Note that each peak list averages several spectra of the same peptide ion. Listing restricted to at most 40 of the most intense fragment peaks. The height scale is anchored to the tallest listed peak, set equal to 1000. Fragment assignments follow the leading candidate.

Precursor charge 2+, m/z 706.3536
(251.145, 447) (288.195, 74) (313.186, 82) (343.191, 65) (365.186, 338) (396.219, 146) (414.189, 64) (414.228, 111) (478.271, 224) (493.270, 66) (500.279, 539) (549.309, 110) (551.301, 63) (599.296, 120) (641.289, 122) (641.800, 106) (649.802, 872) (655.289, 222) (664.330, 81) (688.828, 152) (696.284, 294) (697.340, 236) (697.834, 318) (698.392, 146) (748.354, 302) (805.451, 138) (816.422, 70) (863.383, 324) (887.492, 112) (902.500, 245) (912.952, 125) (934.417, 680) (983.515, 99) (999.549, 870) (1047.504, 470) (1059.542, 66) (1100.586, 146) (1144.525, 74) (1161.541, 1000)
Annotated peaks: 1161.541 y10, 649.802 y11²⁺, 934.417 y8, 1047.504 y9, 251.145 b2, 365.186 b3, 863.383 y7, 697.834 p-NH3²⁺, 748.354 y6, 697.340 p-H2O²⁺, 478.271 b4, 641.289 y11-NH3²⁺, 549.309 b5, 641.800 y11-NH3²⁺+i, 664.330 b6, 1144.525 y10-NH3, 288.195 y2, 414.189 int. NLAD
What it could be:
#1 LHNLADEMEALR (prob. 0.99)
Formula: C59H98N18O20S
Bond coverage: 7 of 11
Residues the ladder does not order: E7-A10, L11-R12

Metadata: Organism(s): Zea mays. The fragmentation method was CID.